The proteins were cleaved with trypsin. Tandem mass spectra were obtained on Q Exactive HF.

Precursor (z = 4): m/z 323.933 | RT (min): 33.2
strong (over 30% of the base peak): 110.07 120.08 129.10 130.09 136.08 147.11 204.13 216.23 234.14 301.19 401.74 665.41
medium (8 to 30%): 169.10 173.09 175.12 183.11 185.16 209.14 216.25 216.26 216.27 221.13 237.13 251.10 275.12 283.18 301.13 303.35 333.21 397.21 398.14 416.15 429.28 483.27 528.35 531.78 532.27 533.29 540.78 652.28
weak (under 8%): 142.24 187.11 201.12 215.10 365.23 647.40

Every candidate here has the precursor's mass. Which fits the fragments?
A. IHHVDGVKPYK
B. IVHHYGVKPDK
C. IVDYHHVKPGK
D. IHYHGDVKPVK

Option C. Totals of matched b and y ions: 1 for A, 2 for B, 10 for C and 1 for D.

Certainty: 99%
Ions assigned: 110.07 [H immonium] | 129.10 [y1-H2O] | 130.09 [y1-NH3] | 136.08 [Y immonium] | 147.11 [y1] | 185.16 [a2] | 187.11 [y2-NH3] | 204.13 [y2] | 209.14 [int. HV-CO] | 215.10 [int. VD] | 237.13 [int. HV] | 275.12 [int. HH] | 283.18 [y3-H2O] | 301.13 [int. YH] | 301.19 [y3] | 333.21 [y6++] | 365.23 [int. HVK] | 401.74 [y7++] | 416.15 [int. DYH] | 429.28 [y4] | 483.27 [y8++] | 528.35 [y5] | 531.78 [y9-H2O++] | 532.27 [y9-NH3++] | 540.78 [y9++] | 665.41 [y6]